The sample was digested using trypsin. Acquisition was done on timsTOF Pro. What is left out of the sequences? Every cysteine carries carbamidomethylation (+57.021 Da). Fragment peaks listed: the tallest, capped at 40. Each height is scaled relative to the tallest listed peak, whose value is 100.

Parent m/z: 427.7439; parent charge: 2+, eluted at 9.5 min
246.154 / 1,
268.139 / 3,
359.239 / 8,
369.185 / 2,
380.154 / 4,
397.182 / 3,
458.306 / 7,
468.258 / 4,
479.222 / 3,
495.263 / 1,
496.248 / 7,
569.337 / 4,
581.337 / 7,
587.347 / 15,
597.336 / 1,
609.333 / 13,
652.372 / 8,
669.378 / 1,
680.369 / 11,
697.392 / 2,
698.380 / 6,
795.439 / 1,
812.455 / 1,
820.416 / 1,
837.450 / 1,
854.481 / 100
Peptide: (pyro)-QREVLAR (99%)
Mods: cyclisation to pyroglutamate on the N-terminus | Molecular formula: C36H63N13O11 | Monoisotopic mass: 853.4770 Da | Mass error: -4.4 ppm | Share of listed intensity explained: 91% | Bonds covered: 5 of 6 | Measured neutral mass: 853.473 Da | Residues the ladder does not order: Q1-R2
Identified fragments: y2 at 246.154; y3 at 359.239; y4 at 458.306; y5 at 587.347; b2 at 268.139; b3 at 397.182; b4 at 496.248; b5 at 609.333; b6 at 680.369; y5-H2O at 569.337; b3-NH3 at 380.154; b4-NH3 at 479.222; a3 at 369.185; a5 at 581.337; a6 at 652.372; parent at 854.481